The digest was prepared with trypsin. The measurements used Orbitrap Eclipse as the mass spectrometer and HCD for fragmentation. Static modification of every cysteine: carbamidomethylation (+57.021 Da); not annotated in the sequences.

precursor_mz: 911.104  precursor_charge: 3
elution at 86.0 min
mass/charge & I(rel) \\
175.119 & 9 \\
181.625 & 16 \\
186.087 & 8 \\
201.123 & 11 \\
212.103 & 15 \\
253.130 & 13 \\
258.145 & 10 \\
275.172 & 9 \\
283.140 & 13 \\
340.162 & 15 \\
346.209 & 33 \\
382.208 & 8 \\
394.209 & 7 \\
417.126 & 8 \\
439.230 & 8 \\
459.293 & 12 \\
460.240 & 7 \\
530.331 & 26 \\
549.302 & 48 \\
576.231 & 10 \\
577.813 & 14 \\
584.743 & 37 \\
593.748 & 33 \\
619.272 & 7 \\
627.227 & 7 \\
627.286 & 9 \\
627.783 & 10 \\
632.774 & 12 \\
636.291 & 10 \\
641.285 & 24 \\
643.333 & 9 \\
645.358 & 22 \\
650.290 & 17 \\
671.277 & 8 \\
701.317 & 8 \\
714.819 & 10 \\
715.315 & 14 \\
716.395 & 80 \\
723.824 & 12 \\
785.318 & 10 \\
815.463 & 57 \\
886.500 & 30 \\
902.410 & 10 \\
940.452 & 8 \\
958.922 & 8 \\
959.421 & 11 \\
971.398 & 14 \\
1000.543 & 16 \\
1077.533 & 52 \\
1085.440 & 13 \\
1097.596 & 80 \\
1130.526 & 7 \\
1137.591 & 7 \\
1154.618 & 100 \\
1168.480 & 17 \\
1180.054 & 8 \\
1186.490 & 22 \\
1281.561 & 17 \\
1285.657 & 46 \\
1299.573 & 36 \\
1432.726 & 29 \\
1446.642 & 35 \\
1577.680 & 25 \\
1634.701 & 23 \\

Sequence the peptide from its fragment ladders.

Precursor at m/z 911.104 and 3+, hence neutral mass 2730.290 Da.

Stepping through the y ions from the C-terminus, beginning from water plus a proton (19.018):
y2 275.172: +256.154 = a gap that could be K + Q
y3 346.209: +71.037 = A
y4 459.293: +113.084 = L/I
y5 530.331: +71.038 = A
y6 645.358: +115.027 = D
y7 716.395: +71.037 = A
y8 815.463: +99.068 = V
y9 886.500: +71.037 = A
y10 1000.543: +114.043 = N
y11 1097.596: +97.053 = P
y12 1154.618: +57.022 = G
y13 1285.657: +131.039 = M
y14 1432.726: +147.069 = F
Last y -> MH+ (whole peptide): 1298.57 = a gap, not read here

We read the b series from the N-terminus, starting from a proton (1.007):
b2 186.087: +185.080 = a gap that could be A + N, or G + Q
b? 671.277: +485.190 = a gap, not read here
b? 785.318: +114.041 = N
b? 971.398: +186.080 = W
b? 1085.440: +114.042 = N
b? 1186.490: +101.050 = T
b? 1299.573: +113.083 = L/I
b? 1446.642: +147.069 = F
b? 1577.680: +131.038 = M
b? 1634.701: +57.021 = G

That gives {185.080}{485.190}NWNTLFMGPNAVADALA{256.154}; these steps do not settle the rest. Mass does not tell L from I, so L stands for either.

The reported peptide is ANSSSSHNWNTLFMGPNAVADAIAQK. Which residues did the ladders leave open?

AN weighs 185.080, for the gap of 185.080.
SSSSH weighs 485.187, for the gap of 485.190.
QK weighs 256.154, for the gap of 256.154.
Its calculated mass is 2730.282 Da, and the precursor gives 2730.290.

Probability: 99%
Identified fragments:
ion	m/z
b2	186.087
int PN	212.103
y2-NH3	258.145
y2	275.172
int PNA	283.140
int GPNA	340.162
y3	346.209
int PNAV	382.208
y4	459.293
y5	530.331
y11 2+	549.302
y12 2+	577.813
b11-H2O 2+	584.743
b11 2+	593.748
b12-H2O 2+	641.285
y13 2+	643.333
y6	645.358
b12 2+	650.290
b7	671.277
b13-H2O 2+	714.819
b13-NH3 2+	715.315
y7	716.395
b13 2+	723.824
b8	785.318
y8	815.463
y9	886.500
b18 2+	958.922
b18 2+ M+1	959.421
b9	971.398
y10	1000.543
b10	1085.440
y11	1097.596
y12-NH3	1137.591
y12	1154.618
b11-H2O	1168.480
b11	1186.490
b12-H2O	1281.561
y13	1285.657
b12	1299.573
y14	1432.726
b13	1446.642
b14	1577.680
b15	1634.701